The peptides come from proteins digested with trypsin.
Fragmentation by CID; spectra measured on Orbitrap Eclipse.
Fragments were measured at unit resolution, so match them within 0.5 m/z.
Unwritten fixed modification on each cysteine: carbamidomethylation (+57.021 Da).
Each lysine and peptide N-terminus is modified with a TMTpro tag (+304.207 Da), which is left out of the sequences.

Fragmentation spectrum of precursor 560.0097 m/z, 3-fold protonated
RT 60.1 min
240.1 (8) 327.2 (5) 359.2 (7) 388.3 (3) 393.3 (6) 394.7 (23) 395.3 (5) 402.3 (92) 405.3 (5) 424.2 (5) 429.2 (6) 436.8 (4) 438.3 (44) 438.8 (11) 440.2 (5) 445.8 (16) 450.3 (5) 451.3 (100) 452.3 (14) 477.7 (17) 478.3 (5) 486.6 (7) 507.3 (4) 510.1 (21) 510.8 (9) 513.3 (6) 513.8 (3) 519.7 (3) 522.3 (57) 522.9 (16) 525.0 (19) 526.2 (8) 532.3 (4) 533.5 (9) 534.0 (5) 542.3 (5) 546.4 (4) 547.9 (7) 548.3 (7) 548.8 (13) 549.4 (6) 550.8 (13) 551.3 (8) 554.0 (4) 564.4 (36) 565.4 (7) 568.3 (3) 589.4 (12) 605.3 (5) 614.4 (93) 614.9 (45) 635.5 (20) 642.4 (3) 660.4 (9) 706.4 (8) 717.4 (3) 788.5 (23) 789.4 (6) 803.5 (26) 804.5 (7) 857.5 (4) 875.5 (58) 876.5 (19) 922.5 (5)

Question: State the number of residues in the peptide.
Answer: Peptide length = 12 residues.

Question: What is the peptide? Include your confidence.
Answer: NVAAGASPAALK
Confidence: very high, 99%
Alternatives: n/a

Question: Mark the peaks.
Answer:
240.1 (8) [n/a] 327.2 (5) [n/a] 359.2 (7) [n/a] 388.3 (3) [n/a] 393.3 (6) [n/a] 394.7 (23) [b6^2] 395.3 (5) [n/a] 402.3 (92) [y5^2] 405.3 (5) [n/a] 424.2 (5) [n/a] 429.2 (6) [n/a] 436.8 (4) [n/a] 438.3 (44) [b7^2] 438.8 (11) [n/a] 440.2 (5) [n/a] 445.8 (16) [y6^2] 450.3 (5) [n/a] 451.3 (100) [y1] 452.3 (14) [y1 iso1] 477.7 (17) [b8-H2O^2] 478.3 (5) [n/a] 486.6 (7) [n/a] 507.3 (4) [n/a] 510.1 (21) [y8^2] 510.8 (9) [n/a] 513.3 (6) [n/a] 513.8 (3) [n/a] 519.7 (3) [n/a] 522.3 (57) [b9^2] 522.9 (16) [n/a] 525.0 (19) [n/a] 526.2 (8) [n/a] 532.3 (4) [n/a] 533.5 (9) [n/a] 534.0 (5) [n/a] 542.3 (5) [n/a] 546.4 (4) [y2-H2O] 547.9 (7) [n/a] 548.3 (7) [n/a] 548.8 (13) [b10-H2O^2] 549.4 (6) [n/a] 550.8 (13) [n/a] 551.3 (8) [n/a] 554.0 (4) [n/a] 564.4 (36) [y2] 565.4 (7) [y2 iso1] 568.3 (3) [n/a] 589.4 (12) [b3] 605.3 (5) [n/a] 614.4 (93) [b11^2] 614.9 (45) [n/a] 635.5 (20) [y3] 642.4 (3) [b4-H2O] 660.4 (9) [b4] 706.4 (8) [y4] 717.4 (3) [b5] 788.5 (23) [b6] 789.4 (6) [b6 iso1] 803.5 (26) [y5] 804.5 (7) [y5 iso1] 857.5 (4) [b7-H2O] 875.5 (58) [b7] 876.5 (19) [b7 iso1] 922.5 (5) [n/a]

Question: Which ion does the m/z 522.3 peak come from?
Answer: m/z 522.3, ion b9^2, the first 9 residues (NVAAGASPA), charge 2+.

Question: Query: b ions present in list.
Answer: b3, b4, b5, b6, b7, b9 and b11.

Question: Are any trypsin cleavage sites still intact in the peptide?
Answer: None present.

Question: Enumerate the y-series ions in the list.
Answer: y1, y2, y3, y4, y5, y6 and y8.